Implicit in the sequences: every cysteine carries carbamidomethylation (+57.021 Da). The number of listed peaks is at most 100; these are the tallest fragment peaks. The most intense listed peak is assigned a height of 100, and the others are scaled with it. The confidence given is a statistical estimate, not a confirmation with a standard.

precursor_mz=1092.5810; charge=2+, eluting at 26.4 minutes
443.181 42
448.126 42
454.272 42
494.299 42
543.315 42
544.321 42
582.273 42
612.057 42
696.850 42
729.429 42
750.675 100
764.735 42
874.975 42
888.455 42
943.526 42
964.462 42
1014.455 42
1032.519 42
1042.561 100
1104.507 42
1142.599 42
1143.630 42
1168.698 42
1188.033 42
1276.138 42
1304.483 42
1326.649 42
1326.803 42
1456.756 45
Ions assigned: 543.315 y5, 1142.599 y11, 1042.561 b9, 1456.756 b13
Call: LINMEKELASEVVGQPEAVK, probability 0.60 / other, probability 0.40

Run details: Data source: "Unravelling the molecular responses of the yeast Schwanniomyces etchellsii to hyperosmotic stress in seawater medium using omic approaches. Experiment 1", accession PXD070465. Recorded for this sample: organism: Schwanniomyces etchellsii; strain: CECT 11406; material: yeast cells. The peptides result from digestion with trypsin. Data acquired on TripleTOF 6600+.